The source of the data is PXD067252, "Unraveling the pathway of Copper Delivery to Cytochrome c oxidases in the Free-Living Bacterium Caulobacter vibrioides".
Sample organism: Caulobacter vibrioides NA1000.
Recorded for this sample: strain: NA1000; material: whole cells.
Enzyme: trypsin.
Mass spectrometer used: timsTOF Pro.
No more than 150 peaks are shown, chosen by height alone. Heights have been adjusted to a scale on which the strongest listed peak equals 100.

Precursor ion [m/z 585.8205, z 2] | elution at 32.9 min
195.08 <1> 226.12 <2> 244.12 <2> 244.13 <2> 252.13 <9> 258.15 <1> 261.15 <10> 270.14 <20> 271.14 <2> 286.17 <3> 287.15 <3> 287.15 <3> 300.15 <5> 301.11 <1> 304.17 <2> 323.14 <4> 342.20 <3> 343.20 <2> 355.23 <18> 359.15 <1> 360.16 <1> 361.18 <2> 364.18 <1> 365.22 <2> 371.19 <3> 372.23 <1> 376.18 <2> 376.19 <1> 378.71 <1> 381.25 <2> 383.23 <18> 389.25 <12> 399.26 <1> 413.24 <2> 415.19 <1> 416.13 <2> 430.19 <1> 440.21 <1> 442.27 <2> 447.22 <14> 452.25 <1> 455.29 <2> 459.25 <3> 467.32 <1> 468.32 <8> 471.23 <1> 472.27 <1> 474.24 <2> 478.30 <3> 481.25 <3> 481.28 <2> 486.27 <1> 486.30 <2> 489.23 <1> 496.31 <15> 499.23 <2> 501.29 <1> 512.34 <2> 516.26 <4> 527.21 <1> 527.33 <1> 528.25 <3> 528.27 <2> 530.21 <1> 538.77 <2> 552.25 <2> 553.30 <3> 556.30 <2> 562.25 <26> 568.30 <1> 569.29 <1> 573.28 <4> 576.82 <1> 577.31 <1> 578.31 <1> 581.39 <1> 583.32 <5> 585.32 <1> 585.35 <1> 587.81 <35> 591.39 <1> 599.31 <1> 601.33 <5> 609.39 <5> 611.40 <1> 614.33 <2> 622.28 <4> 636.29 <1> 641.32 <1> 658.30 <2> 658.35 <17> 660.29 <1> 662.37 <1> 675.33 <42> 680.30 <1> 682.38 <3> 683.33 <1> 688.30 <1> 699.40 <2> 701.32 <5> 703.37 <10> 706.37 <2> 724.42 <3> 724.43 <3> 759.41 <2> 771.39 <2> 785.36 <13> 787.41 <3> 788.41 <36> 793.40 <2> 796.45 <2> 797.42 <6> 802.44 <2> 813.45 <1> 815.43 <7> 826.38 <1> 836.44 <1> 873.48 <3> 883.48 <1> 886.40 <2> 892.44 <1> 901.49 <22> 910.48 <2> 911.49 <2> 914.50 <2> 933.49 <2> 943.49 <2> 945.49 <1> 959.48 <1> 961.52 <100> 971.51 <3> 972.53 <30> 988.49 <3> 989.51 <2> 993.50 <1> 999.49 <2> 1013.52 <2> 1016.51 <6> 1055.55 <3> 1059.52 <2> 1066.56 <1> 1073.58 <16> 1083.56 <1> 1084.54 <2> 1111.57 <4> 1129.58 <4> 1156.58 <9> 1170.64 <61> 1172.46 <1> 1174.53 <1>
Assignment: PTALLLDADNK
How sure: 0.99
Mods: none; Theoretical neutral mass: 1169.6292 Da; Share of listed intensity explained: 48%; Bond coverage: 9 of 10; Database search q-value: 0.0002; Residues the ladder does not order: N10-K11
Ions assigned:
261.15  y2
376.18  y3
447.22  y4
562.25  y5
675.33  y6
788.41  y7
901.49  y8
972.53  y9
1073.58  y10
270.14  b3
383.23  b4
496.31  b5
609.39  b6
724.42  b7
910.48  b9
244.13  y2-17
359.15  y3-17
430.19  y4-17
658.30  y6-17
771.39  y7-17
883.48  y8-18
252.13  b3-18
365.22  b4-18
478.30  b5-18
591.39  b6-18
355.23  a4
468.32  a5
576.82  precursor-18^2
577.31  precursor-17^2
1170.64  precursor
286.17  int(TAL)
301.11  int(ADN)
342.20  int(LLD)
399.26  int(TALL)
413.24  int(LLDA)
455.29  int(LLLD)